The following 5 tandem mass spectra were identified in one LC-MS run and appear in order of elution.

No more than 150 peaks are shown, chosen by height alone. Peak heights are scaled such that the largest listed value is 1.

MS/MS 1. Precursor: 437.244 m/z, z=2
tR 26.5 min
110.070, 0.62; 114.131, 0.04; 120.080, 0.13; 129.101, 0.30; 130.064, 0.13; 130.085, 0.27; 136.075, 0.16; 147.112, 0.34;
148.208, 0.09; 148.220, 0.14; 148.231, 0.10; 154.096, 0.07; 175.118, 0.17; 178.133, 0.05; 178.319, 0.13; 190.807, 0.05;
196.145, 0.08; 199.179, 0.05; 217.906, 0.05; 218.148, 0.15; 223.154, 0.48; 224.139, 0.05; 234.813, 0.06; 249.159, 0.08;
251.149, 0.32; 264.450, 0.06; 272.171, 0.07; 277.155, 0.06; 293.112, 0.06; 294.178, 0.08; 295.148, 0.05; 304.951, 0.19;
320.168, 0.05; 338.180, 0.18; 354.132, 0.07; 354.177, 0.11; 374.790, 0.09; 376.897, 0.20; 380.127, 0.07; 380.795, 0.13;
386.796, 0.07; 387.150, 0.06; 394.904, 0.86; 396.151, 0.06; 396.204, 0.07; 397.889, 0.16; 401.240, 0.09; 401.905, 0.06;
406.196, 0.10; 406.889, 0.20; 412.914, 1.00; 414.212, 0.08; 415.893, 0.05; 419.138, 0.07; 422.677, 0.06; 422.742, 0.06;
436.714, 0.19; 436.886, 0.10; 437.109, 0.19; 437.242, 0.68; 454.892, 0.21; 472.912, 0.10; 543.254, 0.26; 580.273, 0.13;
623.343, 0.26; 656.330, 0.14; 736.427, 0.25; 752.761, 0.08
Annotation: 147.112 = y1+ +K, 218.148 = y2+ +A, 623.343 = y5+ +YEI, 736.427 = y6+ +I, 251.149 = b2+ +HI, 414.212 = b3+ +Y, 543.254 = b4+ +E, 656.330 = b5+ +I, 129.101 = y1-H2O+, 130.085 = y1-NH3+, 396.204 = b3-H2O+, 223.154 = a2+, 437.242 = precursor++, 406.196 = int IYE, 110.070 = imm. H, 136.075 = imm. Y
Possible identities:
- HIYEIAK | fairly confident, 95%

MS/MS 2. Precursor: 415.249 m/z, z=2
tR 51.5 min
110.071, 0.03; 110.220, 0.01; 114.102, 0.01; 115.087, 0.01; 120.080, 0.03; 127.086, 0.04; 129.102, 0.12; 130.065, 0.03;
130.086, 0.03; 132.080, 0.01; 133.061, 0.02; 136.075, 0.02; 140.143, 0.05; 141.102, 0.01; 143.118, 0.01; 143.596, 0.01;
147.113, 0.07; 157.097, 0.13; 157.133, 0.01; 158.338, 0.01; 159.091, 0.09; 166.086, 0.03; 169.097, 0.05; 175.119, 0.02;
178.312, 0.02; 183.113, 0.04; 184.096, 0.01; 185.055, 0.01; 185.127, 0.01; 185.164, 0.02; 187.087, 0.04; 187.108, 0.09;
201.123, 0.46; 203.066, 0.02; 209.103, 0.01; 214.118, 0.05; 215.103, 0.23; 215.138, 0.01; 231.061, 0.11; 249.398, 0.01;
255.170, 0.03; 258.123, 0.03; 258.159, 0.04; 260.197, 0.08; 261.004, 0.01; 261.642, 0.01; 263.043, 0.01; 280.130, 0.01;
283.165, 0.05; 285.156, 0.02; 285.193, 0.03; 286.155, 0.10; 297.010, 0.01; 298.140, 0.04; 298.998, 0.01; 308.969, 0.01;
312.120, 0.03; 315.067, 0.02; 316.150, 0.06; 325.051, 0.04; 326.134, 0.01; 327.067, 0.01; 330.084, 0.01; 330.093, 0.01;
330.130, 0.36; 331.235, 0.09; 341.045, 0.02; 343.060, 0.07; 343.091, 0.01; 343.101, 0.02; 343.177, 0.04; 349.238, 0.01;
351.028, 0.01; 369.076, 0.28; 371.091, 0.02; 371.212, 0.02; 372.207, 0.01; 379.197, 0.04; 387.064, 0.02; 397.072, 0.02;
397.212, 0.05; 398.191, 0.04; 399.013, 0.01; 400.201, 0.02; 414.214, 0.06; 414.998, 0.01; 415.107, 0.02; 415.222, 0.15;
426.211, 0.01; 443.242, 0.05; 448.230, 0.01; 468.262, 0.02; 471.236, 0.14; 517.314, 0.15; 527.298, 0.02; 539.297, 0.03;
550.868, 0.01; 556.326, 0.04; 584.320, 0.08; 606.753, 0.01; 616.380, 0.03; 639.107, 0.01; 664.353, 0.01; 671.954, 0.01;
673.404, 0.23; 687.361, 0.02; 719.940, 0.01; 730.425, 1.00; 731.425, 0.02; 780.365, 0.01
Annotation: 147.113 = y1+ +K, 260.197 = y2+ +L, 331.235 = y3+ +A, 517.314 = y4+ +W, 616.380 = y5+ +V, 673.404 = y6+ +G, 730.425 = y7+ +G, 157.097 = b2+ +VG, 214.118 = b3+ +G, 130.086 = y1-NH3+, 129.102 = a2+, 343.177 = int GVW, 400.201 = int GGVW, 414.214 = int GVWA, 159.091 = imm. W, 731.425 = y7+ 13C
Possible identities:
- VGGVWALK | confident, 99%

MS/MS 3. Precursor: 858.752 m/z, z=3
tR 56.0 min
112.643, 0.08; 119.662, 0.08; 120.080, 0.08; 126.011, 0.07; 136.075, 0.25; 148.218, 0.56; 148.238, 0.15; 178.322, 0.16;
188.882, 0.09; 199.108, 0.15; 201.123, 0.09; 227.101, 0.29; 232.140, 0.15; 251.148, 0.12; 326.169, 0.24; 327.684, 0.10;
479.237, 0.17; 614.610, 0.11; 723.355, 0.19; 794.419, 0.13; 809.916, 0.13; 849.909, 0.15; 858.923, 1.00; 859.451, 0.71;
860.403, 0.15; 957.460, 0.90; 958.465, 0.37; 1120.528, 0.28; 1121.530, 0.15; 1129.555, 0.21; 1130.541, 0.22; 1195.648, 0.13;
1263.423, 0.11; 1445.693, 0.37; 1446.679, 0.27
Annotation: 232.140 = y2+ +GR, 860.403 = y8+, 1120.528 = y10+ +YP, 1445.693 = y13+ +PEV, 723.355 = y13++, 251.148 = b2+ +LH, 794.419 = b9+, 957.460 = b10+ +Y, 479.237 = b10++, 1129.555 = b12+ +TA, 199.108 = int PE-CO, 201.123 = int TV, 227.101 = int PE, 326.169 = int PEV, 136.075 = imm. Y, 958.465 = b10+ 13C, 1121.530 = y10+ 13C
Possible identities:
- LHTVAGSAGYTAPEVYPEEGVVDGR | fairly confident, 90%

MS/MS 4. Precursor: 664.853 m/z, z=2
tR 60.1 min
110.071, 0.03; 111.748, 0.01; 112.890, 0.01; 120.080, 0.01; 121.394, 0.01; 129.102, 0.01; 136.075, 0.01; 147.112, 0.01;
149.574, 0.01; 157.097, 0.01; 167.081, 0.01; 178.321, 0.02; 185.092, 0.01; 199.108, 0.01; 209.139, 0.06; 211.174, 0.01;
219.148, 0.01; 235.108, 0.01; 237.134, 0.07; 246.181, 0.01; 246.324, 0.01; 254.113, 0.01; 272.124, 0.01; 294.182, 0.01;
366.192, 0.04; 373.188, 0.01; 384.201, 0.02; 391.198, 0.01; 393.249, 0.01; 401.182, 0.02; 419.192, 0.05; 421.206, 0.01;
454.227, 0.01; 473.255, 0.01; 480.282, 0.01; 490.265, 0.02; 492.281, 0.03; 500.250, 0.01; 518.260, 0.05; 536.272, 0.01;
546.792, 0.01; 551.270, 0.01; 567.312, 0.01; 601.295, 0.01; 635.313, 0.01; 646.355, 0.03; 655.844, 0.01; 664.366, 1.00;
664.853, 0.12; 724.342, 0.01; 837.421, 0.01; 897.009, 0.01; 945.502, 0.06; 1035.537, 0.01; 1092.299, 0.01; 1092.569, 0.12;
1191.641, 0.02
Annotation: 147.112 = y1+ +K, 294.182 = y2+ +F, 492.281 = y4+ +PT, 945.502 = y8+, 473.255 = y8++, 1092.569 = y9+ +F, 546.792 = y9++, 1191.641 = y10+ +V, 237.134 = b2+ +HV, 384.201 = b3+ +F, 724.342 = b6+ +PEN, 837.421 = b7+ +L, 1035.537 = b9+ +PT, 518.260 = b9++, 129.102 = y1-H2O+, 366.192 = b3-H2O+, 209.139 = a2+, 655.844 = precursor-H2O++, 664.853 = precursor++, 199.108 = int PT, 454.227 = int PENL, 110.071 = imm. H, 120.080 = imm. F
Possible identities:
- HVFPENLPTFK | confident, 99%

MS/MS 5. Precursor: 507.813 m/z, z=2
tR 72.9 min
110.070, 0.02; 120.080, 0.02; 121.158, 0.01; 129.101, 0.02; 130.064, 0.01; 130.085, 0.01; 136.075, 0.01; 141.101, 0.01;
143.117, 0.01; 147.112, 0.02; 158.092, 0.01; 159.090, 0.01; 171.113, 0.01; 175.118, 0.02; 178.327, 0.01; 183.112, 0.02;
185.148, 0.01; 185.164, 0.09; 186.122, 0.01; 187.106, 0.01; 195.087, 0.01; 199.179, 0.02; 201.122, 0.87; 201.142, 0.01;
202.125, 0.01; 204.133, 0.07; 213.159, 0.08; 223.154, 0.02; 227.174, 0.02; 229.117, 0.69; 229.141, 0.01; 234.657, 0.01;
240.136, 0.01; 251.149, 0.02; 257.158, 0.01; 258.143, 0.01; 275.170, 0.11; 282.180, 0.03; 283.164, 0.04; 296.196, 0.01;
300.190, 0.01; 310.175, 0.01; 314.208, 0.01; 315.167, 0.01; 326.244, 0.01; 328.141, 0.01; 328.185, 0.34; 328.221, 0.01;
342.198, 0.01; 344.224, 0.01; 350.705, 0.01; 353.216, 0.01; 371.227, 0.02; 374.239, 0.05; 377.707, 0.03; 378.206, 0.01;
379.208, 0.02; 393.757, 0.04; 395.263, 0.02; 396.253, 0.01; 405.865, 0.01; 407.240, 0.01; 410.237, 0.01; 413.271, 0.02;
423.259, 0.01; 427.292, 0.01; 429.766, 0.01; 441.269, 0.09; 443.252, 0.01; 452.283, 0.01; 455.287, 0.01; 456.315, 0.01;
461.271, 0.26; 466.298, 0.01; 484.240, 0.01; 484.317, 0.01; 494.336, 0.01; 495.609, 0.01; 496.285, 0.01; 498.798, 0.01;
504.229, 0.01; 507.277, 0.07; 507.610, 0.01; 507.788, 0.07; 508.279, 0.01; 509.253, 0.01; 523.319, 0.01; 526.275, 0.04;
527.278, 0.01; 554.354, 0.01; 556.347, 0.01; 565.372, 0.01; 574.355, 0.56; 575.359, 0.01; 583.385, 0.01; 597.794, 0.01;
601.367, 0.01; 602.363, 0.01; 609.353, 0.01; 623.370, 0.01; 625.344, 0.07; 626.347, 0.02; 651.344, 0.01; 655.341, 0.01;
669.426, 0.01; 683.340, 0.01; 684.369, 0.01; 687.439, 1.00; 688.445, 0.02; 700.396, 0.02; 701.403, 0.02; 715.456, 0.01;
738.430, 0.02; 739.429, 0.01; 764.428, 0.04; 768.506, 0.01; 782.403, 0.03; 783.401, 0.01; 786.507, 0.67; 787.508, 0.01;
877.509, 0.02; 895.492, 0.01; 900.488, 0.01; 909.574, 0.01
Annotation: 147.112 = y1+ +K, 204.133 = y2+ +G, 275.170 = y3+ +A, 374.239 = y4+ +V, 461.271 = y5+ +S, 574.355 = y6+ +L, 687.439 = y7+ +L, 344.224 = y7++, 786.507 = y8+ +V, 393.757 = y8++, 229.117 = b2+ +DL, 328.185 = b3+ +V, 441.269 = b4+ +L, 554.354 = b5+ +L, 129.101 = y1-H2O+, 130.085 = y1-NH3+, 186.122 = y2-H2O+, 187.106 = y2-NH3+, 257.158 = y3-H2O+, 258.143 = y3-NH3+, 556.347 = y6-H2O+, 669.426 = y7-H2O+, 310.175 = b3-H2O+, 423.259 = b4-H2O+, 623.370 = b6-H2O+, 201.122 = a2+, 300.190 = a3+, 143.117 = int VA-CO, 171.113 = int VA, 185.164 = int LV-CO, 199.179 = int LL-CO, 213.159 = int LV, 227.174 = int LL, 296.196 = int LLS-H2O, 314.208 = int LLS, 315.167 = int SVAG, 326.244 = int LVL, 371.227 = int LSVA, 202.125 = a2+ 13C, 575.359 = y6+ 13C, 688.445 = y7+ 13C, 787.508 = y8+ 13C
Possible identities:
- DLVLLSVAGK | confident, 99%

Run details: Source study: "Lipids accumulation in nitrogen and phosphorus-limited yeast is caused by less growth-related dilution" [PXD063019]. The study's record names Yarrowia lipolytica and Rhodotorula toruloides. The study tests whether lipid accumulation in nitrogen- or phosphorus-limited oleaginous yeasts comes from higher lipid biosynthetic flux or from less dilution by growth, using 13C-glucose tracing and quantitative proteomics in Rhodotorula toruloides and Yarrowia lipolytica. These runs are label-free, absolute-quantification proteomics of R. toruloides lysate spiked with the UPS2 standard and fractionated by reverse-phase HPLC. Conditions of this sample: strain: IFO0880; material: cells; method: label-free data-dependent acquisition, Orbitrap Fusion Lumos. Digestion: trypsin. MS/MS fragmentation: HCD.